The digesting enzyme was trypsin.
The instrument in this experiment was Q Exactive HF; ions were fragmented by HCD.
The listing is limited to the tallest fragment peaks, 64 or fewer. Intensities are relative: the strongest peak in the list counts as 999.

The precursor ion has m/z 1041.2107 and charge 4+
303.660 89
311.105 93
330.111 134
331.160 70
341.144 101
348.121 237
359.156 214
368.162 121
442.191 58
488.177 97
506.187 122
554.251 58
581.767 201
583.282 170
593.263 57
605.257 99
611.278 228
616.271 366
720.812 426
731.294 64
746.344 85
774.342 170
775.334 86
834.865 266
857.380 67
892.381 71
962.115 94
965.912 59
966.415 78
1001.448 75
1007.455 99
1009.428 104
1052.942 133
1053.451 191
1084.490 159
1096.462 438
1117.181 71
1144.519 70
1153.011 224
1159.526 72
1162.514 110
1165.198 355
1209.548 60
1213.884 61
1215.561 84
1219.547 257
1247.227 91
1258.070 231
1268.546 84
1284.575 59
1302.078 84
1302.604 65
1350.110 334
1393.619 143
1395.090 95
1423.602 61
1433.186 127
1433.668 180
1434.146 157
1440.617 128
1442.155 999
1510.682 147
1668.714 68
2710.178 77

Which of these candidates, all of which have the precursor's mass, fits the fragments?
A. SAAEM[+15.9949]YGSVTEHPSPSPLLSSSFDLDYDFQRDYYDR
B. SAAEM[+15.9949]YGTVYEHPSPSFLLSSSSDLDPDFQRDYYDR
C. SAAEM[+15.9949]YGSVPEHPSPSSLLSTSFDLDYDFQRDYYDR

A, i.e. SAAEM[+15.9949]YGSVTEHPSPSPLLSSSFDLDYDFQRDYYDR. b and y ions with a match: 28 for A, 11 for B and 18 for C.

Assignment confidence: 99%
Assigned peaks:
int. M[+15.9949]Y	311.105
int. AEM[+15.9949]-H2O	330.111
a4	331.160
b4-H2O	341.144
int. AEM[+15.9949]	348.121
b4	359.156
b5-CH4SO	442.191
b5-H2O	488.177
b5	506.187
y8(2+)	581.767
b6-CH4SO	605.257
y4	616.271
y10(2+)	720.812
y5	731.294
y12(2+)	834.865
y13(2+)	892.381
y14(2+)	965.912
y14(2+) isotope	966.415
y25(3+)	1007.455
y15(2+)	1009.428
y16(2+)	1052.942
y16(2+) isotope	1053.451
y17(2+)	1096.462
y28(3+)	1117.181
b31(3+)	1144.519
y18(2+)	1153.011
y8	1162.514
y30(3+)	1165.198
y19(2+)	1209.548
y31(3+)	1219.547
y20(2+)	1258.070
y32(3+)	1268.546
y22(2+)	1350.110
y23(2+)	1393.619
y10-NH3	1423.602
b27-H2O(2+)	1434.146
y10	1440.617
y24(2+)	1442.155
y25(2+)	1510.682
y12	1668.714